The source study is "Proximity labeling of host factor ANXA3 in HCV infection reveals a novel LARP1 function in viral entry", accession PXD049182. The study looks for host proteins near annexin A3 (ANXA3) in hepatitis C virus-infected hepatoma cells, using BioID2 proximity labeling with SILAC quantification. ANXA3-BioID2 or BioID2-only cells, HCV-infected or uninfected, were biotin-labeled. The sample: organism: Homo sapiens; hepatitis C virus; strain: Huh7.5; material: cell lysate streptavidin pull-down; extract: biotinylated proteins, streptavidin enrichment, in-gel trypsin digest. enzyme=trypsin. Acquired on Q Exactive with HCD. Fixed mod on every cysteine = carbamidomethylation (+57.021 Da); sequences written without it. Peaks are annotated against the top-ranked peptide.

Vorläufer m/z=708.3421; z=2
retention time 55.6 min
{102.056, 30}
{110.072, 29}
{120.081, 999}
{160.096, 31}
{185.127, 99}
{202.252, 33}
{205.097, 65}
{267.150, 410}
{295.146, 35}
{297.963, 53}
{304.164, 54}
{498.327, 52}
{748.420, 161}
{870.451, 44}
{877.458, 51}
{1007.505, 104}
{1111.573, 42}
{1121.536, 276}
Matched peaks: y1 at 185.127 | y4 at 498.327 | y6 at 748.420 | y7 at 877.458 | y9 at 1121.536 | b2 at 295.146 | a2 at 267.150 | imm(E) at 102.056 | imm(F) at 120.081
Best match: FFDEESYSLLR(+10.01)
Assignment confidence: 99%
Mods: a heavy SILAC label on R11; Chemical formula: C59[13C]6H92N10[15N]4O21; Calculated monoisotopic mass: 1414.6644 Da; Mass error: +3.7 ppm; Intensity explained: 82%; Bond coverage: 5 of 10; Protein: Translocon-associated protein subunit delta (SSR4, P51571); Residues: 106-116; Observed mass: 1414.670 Da; Order taken from the database: D3-E4, S6-Y7, S8-L10